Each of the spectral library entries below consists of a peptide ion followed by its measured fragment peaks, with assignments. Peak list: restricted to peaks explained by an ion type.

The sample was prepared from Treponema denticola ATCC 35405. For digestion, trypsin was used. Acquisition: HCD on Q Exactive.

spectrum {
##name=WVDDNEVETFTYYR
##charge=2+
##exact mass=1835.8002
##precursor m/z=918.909
mz|abundance|Ion
120.081|55|immonium F
136.076|109|immonium Y
158.093|55|y1-NH3
159.092|791|immonium W
175.119|320|y1
230.078|46|internal DN
231.062|51|internal DD
244.093|81|internal NE
249.123|45|internal TF
258.160|999|a2
286.157|112|b2
321.156|134|y2-NH3
338.183|116|y2
345.105|68|internal DDN
359.120|55|internal DNE
474.147|140|internal DDNE
484.220|69|y3-NH3
501.246|133|y3
516.208|46|b4
602.294|167|y4
613.222|55|b5-NH3
749.364|146|y5
850.410|356|y6
961.443|67|y7-H2O
979.453|452|y7
1078.522|393|y8
1189.553|57|y9-H2O
1207.565|134|y9
1304.580|45|y10-NH3
1321.608|206|y10
1436.636|126|y11
1534.643|76|y12-NH3
1551.662|367|y12
1552.664|385|y12 13C
1650.731|61|y13
1651.727|72|y13 13C
}
Reliability: 99%